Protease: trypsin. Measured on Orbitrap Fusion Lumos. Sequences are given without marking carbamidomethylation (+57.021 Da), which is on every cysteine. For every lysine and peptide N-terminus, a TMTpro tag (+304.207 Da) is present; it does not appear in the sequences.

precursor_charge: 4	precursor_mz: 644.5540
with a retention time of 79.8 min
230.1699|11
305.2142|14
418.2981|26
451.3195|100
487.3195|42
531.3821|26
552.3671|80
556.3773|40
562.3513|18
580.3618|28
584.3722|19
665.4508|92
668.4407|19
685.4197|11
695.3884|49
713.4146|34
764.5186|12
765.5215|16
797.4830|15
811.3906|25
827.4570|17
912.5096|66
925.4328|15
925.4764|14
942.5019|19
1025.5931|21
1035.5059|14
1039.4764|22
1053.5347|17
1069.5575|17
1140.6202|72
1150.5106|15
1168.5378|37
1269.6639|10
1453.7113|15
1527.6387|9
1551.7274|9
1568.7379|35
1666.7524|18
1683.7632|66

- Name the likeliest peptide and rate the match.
  LLHEDLDES[Phospho]DDDVDEK
Conf.: 0.99
Not ruled out: none close

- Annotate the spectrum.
  y1 = 451.3195 | b7 = 1140.6202 | b12-H3PO4 = 1683.7632 | b5 = 912.5096 | y3 = 695.3884 | b11-H3PO4 = 1568.7379 | y2 = 580.3618 | b1 = 418.2981 | b2 = 531.3821 | b6 = 1025.5931 | b3 = 668.4407 | y2-H2O = 562.3513 | b10-H3PO4 = 1453.7113 | b4 = 797.4830 | intact tag = 305.2142 | b8 = 1269.6639